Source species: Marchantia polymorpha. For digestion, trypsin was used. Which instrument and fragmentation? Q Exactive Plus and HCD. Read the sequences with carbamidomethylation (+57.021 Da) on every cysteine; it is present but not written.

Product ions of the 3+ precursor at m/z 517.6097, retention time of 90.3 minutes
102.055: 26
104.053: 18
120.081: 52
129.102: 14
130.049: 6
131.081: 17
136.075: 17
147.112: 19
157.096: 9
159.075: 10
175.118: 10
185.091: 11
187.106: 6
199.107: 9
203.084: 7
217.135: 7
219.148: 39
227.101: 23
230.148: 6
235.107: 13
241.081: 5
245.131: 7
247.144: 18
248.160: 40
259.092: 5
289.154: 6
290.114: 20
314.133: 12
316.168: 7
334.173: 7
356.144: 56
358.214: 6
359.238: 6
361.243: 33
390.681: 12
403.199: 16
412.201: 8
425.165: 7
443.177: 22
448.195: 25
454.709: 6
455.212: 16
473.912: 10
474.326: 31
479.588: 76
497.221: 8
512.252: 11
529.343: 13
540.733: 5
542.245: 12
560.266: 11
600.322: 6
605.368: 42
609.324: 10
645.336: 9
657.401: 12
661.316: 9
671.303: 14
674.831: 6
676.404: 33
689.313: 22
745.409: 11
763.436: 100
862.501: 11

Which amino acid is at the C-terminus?
K, lysine.

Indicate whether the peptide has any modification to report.
None to report.

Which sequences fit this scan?
VFSPEEVSAMILTK, confident

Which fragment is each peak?
y1 147.11
y2 248.16
y3 361.24
y4 474.33
y5 605.37
y6 676.40
y7 763.44
y8 862.50
y11^2+ 609.32
b2 247.14
b3 334.17
b5 560.27
b6 689.31
y1-H2O 129.10
y2-H2O 230.15
y11-H2O^2+ 600.32
b3-H2O 316.17
b6-H2O 671.30
a2 219.15
a6 661.32
int(SA-CO) 131.08
int(SP-CO) 157.10
int(SA) 159.08
int(SP) 185.09
int(VS) 187.11
int(PE-CO) 199.11
int(AM) 203.08
int(MI-CO) 217.14
int(PE) 227.10
int(FS) 235.11
int(EE-H2O) 241.08
int(MI) 245.13
int(EE) 259.09
int(SAM) 290.11
int(SPE) 314.13
int(PEE) 356.14
int(MIL) 358.21
int(SAMI) 403.20
int(SPEE) 443.18
int(PEEV) 455.21
int(PEEVS) 542.25
imm. E 102.06
imm. M 104.05
imm. F 120.08

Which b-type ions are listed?
b2, b3, b5 and b6.

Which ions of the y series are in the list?
y1, y2, y3, y4, y5, y6, y7, y8 and y11.